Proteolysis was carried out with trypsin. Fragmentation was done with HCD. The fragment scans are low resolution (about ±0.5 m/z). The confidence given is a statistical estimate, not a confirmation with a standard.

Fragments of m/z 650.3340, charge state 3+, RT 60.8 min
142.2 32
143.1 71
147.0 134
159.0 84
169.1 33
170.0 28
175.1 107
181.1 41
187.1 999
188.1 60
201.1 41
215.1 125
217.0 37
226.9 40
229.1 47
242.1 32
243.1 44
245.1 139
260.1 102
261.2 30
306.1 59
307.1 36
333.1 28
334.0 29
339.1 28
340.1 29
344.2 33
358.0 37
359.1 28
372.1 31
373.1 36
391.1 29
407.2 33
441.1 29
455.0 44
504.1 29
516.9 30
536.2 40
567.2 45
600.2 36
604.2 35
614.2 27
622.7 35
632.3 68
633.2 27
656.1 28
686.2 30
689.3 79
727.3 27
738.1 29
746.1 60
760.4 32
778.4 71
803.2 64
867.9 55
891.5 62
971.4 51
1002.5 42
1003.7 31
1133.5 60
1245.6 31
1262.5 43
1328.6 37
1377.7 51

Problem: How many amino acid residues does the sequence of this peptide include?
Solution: Its length is 16 residues.

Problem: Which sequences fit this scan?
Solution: TIEDLDENQLKNEFLK (prob. 0.99)

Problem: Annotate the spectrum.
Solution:
m/z 147.0: y(1)
m/z 187.1: a(2)
m/z 215.1: b(2)
m/z 242.1: y(2)-H2O
m/z 243.1: y(2)-NH3
m/z 260.1: y(2)
m/z 407.2: y(3)
m/z 536.2: y(4)
m/z 567.2: y(9)²⁺
m/z 689.3: y(11)²⁺
m/z 760.4: y(6)-H2O
m/z 778.4: y(6)
m/z 867.9: y(14)²⁺
m/z 891.5: y(7)
m/z 1002.5: y(8)-NH3
m/z 1133.5: y(9)
m/z 1262.5: y(10)
m/z 1377.7: y(11)

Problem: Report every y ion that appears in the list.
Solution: y1, y2, y3, y4, y6, y7, y9, y10, y11 and y14.

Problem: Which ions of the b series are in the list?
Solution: b2.

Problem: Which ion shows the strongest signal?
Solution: Ion: a(2). m/z: 187.1. Corresponds to the first 2 residues (TI), charge 1+, minus CO.